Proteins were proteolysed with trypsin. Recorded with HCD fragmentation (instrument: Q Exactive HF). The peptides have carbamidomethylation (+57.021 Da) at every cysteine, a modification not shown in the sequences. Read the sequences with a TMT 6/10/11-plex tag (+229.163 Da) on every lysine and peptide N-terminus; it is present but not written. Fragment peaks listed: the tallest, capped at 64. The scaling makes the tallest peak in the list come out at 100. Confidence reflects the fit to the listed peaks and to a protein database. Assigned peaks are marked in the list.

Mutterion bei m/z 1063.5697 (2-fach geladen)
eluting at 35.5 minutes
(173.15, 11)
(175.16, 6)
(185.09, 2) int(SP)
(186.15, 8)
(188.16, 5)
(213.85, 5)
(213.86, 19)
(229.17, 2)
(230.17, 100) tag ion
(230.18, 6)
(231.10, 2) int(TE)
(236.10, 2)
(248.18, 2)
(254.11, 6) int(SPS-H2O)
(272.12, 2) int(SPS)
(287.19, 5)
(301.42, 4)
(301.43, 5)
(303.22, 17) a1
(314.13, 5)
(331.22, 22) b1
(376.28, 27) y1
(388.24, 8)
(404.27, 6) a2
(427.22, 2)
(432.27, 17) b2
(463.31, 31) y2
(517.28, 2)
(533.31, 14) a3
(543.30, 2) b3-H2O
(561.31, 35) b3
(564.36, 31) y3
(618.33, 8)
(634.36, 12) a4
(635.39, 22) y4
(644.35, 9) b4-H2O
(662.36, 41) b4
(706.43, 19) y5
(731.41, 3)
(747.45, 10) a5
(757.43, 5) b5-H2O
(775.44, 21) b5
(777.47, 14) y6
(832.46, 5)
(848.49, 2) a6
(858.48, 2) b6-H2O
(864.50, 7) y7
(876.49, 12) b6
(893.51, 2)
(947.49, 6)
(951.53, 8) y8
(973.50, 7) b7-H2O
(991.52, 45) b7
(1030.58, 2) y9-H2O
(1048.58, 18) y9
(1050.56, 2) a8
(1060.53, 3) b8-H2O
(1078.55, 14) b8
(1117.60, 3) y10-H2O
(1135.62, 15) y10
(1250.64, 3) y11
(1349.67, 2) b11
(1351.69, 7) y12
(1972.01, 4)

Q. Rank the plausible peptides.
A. TTETLTDSPSSAAATSK [99%]

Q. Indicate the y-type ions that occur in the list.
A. y1, y2, y3, y4, y5, y6, y7, y8, y9, y10, y11 and y12.

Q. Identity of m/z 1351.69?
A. m/z 1351.69 corresponds to y12, i.e. the last 12 residues (TDSPSSAAATSK), charge 1+.